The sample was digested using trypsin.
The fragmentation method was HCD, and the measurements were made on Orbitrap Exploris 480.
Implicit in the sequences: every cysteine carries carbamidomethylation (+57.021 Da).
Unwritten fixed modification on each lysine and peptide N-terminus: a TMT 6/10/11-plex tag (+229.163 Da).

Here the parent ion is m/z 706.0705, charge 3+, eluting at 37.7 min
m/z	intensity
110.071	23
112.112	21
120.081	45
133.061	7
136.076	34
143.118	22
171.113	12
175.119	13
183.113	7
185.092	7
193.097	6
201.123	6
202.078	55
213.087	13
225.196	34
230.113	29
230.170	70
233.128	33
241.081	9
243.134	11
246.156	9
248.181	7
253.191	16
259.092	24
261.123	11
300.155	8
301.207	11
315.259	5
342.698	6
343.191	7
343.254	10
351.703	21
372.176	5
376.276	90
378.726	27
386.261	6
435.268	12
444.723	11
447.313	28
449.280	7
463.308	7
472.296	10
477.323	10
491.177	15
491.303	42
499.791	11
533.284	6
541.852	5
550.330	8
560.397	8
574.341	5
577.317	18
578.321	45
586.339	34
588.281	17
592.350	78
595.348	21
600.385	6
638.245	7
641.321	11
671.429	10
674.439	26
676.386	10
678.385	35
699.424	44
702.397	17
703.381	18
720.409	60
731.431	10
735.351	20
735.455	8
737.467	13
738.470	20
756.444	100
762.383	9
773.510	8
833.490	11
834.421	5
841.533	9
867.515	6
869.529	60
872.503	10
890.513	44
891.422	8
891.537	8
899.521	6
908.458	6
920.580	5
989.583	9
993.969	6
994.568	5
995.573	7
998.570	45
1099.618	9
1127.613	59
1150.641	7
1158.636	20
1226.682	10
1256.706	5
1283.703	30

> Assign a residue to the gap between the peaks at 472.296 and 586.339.
The observed gap, 114.043, agrees with the residue mass of asparagine (N), 114.043.

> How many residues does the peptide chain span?
15 amino acid residues.

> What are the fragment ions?
376.276: y1
491.303: y2
246.156: y2^2
592.350: y3
720.409: y4
833.490: y5
890.513: y6
989.583: y7
343.254: b1
472.296: b2
586.339: b3
699.424: b4
756.444: b5
869.529: b6
998.570: b7
1127.613: b8
1226.682: b9
1283.703: b10
574.341: y3-18
702.397: y4-18
703.381: y4-17
351.703: y4-18^2
872.503: y6-18
315.259: a1
671.429: a4
841.533: a6
1099.618: a8
143.118: internal-IG-28
171.113: internal-IG
230.113: internal-QT
241.081: internal-EE-18
243.134: internal-LE
259.092: internal-EE
300.155: internal-GLE
372.176: internal-LEE
230.170: cleaved tag

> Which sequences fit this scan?
IENIGLEEVGIQTDK
Reliability: 99%
Close rivals: none

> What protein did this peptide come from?
Dihydrolipoyl dehydrogenase (AOB46_02405, A0A0N0IY78, Chryseobacterium indologenes), residues 273 to 287 (not unique: other genes encoding it, 3).

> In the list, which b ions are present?
b1, b2, b3, b4, b5, b6, b7, b8, b9 and b10.

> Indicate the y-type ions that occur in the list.
y1, y2, y3, y4, y5, y6 and y7.

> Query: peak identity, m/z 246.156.
That's y2^2 at m/z 246.156, in other words the last 2 residues (DK), charge 2+.